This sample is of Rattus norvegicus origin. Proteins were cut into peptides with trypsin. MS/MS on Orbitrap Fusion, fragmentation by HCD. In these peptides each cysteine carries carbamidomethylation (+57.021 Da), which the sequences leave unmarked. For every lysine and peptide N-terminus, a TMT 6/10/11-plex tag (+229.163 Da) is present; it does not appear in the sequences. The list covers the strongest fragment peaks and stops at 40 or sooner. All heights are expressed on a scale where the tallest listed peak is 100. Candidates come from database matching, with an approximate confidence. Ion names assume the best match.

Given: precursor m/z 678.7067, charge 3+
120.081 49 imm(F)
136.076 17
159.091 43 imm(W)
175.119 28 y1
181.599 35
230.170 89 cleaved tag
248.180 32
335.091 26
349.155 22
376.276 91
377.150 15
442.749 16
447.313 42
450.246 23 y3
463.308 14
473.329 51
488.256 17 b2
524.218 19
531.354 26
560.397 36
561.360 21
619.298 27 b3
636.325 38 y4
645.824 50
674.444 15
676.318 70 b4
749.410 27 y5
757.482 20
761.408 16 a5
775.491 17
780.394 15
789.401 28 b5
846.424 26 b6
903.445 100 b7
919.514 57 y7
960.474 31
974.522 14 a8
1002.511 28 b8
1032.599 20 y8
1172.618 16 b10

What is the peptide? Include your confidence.
1. EEMGIGGVLGLLWFQR 99%
Apparently also in the isolation window: FALITWIGEDVSGLQR, charge 3, m/z 678.71; its peaks: 561.360 is b3, 674.444 is b4, 775.491 is b5, 960.474 is y9